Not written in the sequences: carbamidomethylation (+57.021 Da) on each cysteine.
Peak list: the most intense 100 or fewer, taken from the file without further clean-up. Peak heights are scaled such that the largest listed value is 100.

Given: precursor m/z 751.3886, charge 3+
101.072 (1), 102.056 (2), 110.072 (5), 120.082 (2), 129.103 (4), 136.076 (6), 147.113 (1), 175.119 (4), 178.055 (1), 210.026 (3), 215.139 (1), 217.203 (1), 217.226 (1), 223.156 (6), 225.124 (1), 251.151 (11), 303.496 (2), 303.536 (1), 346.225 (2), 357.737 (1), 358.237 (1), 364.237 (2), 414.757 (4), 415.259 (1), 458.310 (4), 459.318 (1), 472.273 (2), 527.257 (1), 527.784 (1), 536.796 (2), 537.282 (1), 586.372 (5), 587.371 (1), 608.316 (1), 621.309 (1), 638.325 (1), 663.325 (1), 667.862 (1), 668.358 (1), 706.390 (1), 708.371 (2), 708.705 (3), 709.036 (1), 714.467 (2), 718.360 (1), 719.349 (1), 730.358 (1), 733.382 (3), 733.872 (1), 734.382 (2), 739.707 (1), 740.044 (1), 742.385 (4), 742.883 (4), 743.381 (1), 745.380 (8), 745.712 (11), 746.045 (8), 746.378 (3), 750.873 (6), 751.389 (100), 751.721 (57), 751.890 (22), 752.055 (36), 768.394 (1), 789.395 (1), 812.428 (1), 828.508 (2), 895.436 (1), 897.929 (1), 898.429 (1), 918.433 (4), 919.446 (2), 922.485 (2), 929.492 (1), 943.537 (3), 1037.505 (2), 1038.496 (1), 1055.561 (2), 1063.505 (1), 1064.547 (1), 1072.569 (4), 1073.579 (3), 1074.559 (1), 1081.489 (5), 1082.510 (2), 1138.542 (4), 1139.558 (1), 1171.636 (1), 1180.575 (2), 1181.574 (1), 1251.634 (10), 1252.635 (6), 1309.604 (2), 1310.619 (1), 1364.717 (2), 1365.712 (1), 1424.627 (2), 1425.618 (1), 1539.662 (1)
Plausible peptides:
- EGFIRDAEYVEDNKQGLIR (0.99)
Mods: none
Calculated monoisotopic mass: 2251.1233 Da
Matched intensity: 69%
Cleavages seen: 12 of 18
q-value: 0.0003
Labelled peaks: 175.119 -> y1; 458.310 -> y4; 586.372 -> y5; 714.467 -> y6; 357.737 -> y6^2; 828.508 -> y7; 414.757 -> y7^2; 943.537 -> y8; 472.273 -> y8^2; 1072.569 -> y9; 536.796 -> y9^2; 1171.636 -> y10; 667.862 -> y11^2; 708.371 -> y18^3; 718.360 -> b6; 789.395 -> b7; 918.433 -> b8; 1081.489 -> b9; 1180.575 -> b10; 1309.604 -> b11; 1424.627 -> b12; 897.929 -> b15^2; 1055.561 -> y9-NH3; 527.784 -> y9-H2O^2; 1063.505 -> b9-H2O; 102.056 -> a1; 745.380 -> prec-H2O^3; 751.389 -> prec^3; 101.072 -> Imm-Q; 120.082 -> Imm-F; 136.076 -> Imm-Y; 415.259 -> y7^2+i; 459.318 -> y4+i; 587.371 -> y5+i; 668.358 -> y11^2+i; 708.705 -> y18^3+i; 709.036 -> y18^3+2i; 745.712 -> prec-H2O^3+i; 746.045 -> prec-H2O^3+2i; 746.378 -> prec-H2O^3+3i; 751.721 -> prec^3+i; 752.055 -> prec^3+2i; 898.429 -> b15^2+i; 1073.579 -> y9+i; 1181.574 -> b10+i; 1425.618 -> b12+i

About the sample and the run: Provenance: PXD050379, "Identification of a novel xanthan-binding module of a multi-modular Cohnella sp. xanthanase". Sample from Cohnella sp. A xanthan-degrading Cohnella sp. isolate from spoiled food thickener was grown on LB, glucose mineral medium or xanthan mineral medium. Culture supernatant secretomes (three biological replicates per medium) were compared by label-free proteomics to find xanthan-induced enzymes, leading to the xanthanase CspXan9 and its novel CBM66 xanthan-binding module. The proteins had been digested by trypsin. The peptide ions were fragmented by HCD; the mass spectrometer was Q Exactive HF.